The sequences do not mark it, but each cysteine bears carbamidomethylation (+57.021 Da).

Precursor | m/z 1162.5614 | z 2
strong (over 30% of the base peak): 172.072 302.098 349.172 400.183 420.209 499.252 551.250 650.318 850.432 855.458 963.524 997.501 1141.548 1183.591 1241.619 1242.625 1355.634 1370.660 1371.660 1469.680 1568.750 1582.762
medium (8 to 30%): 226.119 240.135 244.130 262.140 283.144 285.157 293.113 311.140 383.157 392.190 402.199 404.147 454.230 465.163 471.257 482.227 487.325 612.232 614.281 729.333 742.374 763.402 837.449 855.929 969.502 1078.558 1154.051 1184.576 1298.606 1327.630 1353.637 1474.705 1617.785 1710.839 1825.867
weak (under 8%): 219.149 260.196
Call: GNLDVDKLNGDWFSIVMASDK
Estimated confidence: very high, 99%
Modified residues: none
Molecular formula: C102H158N26O34S
Theoretical neutral mass: 2323.1154 Da
Precursor error: -3.1 ppm
Cleavages seen: 18 of 20
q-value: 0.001
Neutral mass: 2323.108 Da
Assigned peaks: {"650.318": "y6", "551.250": "y5", "1469.680": "y13", "855.458": "b8", "420.209": "y4", "850.432": "y8", "172.072": "b2", "1582.762": "y14", "349.172": "y3", "400.183": "b4", "997.501": "y9", "499.252": "b5", "1141.548": "b11", "1183.591": "y10", "1355.634": "y12", "837.449": "b8-H2O", "262.140": "y2", "969.502": "b9", "383.157": "b4-NH3", "244.130": "y2-H2O", "614.281": "b6", "285.157": "b3", "763.402": "y7", "1825.867": "y16", "742.374": "b7", "1710.839": "y15", "1327.630": "b12", "855.929": "y15^2", "402.199": "y4-H2O", "482.227": "b5-NH3", "1474.705": "b13", "471.257": "a5", "1154.051": "precursor-NH3^2", "1298.606": "y11", "729.333": "b13-NH3^2"}

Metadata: organism=Rattus norvegicus. Sample details: method: nanoLC-MS/MS, data-dependent acquisition, label-free. Proteolysis was carried out with trypsin.